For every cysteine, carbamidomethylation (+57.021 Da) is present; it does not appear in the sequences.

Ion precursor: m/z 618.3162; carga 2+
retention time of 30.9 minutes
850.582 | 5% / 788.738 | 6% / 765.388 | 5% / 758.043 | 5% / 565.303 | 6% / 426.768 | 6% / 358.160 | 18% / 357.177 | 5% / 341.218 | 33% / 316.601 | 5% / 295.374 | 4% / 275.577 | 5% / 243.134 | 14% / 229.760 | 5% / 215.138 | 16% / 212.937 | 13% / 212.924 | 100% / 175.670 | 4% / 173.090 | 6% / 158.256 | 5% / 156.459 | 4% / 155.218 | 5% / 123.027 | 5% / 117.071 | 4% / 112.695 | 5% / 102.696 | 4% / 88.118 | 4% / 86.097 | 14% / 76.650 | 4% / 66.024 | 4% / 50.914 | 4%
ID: LEDLAESHPPK, almost certain
Chemical formula: C54H86N14O19
Precursor error: -1.2 ppm
Cleavages seen: 5 of 10
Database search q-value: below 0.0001
Neutral mass: 1234.618 Da
Order taken from the database: L1-E2, A5-E6, S7-H8, P9-K11
Marked peaks:
ion	m/z
immonium L/I	86.097
a2	215.138
b2	243.134
y3	341.218
b3	358.160
y5	565.303
y7	765.388

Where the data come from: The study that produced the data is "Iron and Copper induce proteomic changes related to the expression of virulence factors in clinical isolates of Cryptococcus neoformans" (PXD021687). The sample was taken from Cryptococcus neoformans VNI. Experimental condition: strain: clinical isolate 2807 (VNI); material: cytoplasmic protein extract of yeast cells; medium: minimal medium. Digest: trypsin. Instrument = Q Exactive HF.